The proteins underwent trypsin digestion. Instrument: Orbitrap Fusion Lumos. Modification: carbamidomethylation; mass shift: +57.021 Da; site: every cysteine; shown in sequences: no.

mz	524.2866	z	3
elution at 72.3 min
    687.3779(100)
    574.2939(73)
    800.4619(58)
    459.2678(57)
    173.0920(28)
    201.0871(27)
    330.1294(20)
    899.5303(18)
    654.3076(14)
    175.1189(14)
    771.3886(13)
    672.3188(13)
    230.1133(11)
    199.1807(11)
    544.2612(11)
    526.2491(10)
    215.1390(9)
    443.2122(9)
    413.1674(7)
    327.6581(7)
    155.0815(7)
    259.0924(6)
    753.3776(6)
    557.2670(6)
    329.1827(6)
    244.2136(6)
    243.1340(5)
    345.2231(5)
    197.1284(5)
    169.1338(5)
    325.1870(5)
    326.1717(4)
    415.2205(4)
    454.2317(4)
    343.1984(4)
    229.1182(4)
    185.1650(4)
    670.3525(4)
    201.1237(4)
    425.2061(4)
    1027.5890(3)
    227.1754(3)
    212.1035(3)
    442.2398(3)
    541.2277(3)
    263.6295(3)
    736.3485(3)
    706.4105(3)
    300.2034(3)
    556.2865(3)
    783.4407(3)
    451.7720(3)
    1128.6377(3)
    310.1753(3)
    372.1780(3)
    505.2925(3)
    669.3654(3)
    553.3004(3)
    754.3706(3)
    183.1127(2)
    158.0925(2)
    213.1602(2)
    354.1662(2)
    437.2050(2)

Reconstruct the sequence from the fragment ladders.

With m/z 524.2866 and charge 3+, the precursor has a neutral mass of 1569.838 Da.

y series, read from the C-terminus, beginning at water plus a proton (19.018):
y1 175.1189: +156.1011 = R
y3 345.2231: +170.1042 = perhaps A + V, or G + L/I (order unknown)
y4 459.2678: +114.0447 = N
y5 574.2939: +115.0261 = D
y6 687.3779: +113.0840 = L/I
y7 800.4619: +113.0840 = L/I
y8 899.5303: +99.0684 = V
y9 1027.5890: +128.0587 = Q
y10 1128.6377: +101.0487 = T
End of the y ladder to MH+: 442.21 = a gap, left open

b series, N-terminal residue first, counted from a proton (1.007):
b2 201.0871: +200.0798 = perhaps A + E (order unknown)
b3 330.1294: +129.0423 = E
b4 443.2122: +113.0828 = L/I
b5 544.2612: +101.0490 = T
b6 672.3188: +128.0576 = Q
b7 771.3886: +99.0698 = V

That gives [gap 200.0798]ELTQVLLDN[gap 170.1042]R; these steps do not settle the rest. L stands for leucine or isoleucine, which have the same mass.

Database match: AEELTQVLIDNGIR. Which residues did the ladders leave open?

The gap of 200.0798 is AE, calculated 200.080.
The gap of 170.1042 is GI, calculated 170.106.
Its calculated mass is 1569.836 Da, and the precursor gives 1569.838.

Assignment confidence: firm, 99%
Ion assignments: 158.0925 -> y1-NH3, 173.0920 -> a2, 175.1189 -> y1, 185.1650 -> internal VL-CO, 197.1284 -> internal LT-H2O, 199.1807 -> internal LI-CO, 201.0871 -> b2, 201.1237 -> internal ID-CO, 212.1035 -> internal TQ-H2O, 213.1602 -> internal VL, 215.1390 -> internal LT, 227.1754 -> internal LI, 229.1182 -> internal ID, 230.1133 -> internal TQ, 243.1340 -> internal EL, 259.0924 -> internal EE, 325.1870 -> internal LTQ-H2O, 329.1827 -> internal TQV, 330.1294 -> b3, 343.1984 -> internal LTQ, 345.2231 -> y3, 354.1662 -> internal EEL-H2O, 372.1780 -> internal EEL, 415.2205 -> a4, 425.2061 -> b4-H2O, 442.2398 -> y4-NH3, 443.2122 -> b4, 459.2678 -> y4, 505.2925 -> y9-H2O²⁺, 526.2491 -> b5-H2O, 544.2612 -> b5, 556.2865 -> y5-H2O, 557.2670 -> y5-NH3, 574.2939 -> y5, 654.3076 -> b6-H2O, 669.3654 -> y6-H2O, 670.3525 -> y6-NH3, 672.3188 -> b6, 687.3779 -> y6, 753.3776 -> b7-H2O, 771.3886 -> b7, 783.4407 -> y7-NH3, 800.4619 -> y7, 899.5303 -> y8, 1027.5890 -> y9, 1128.6377 -> y10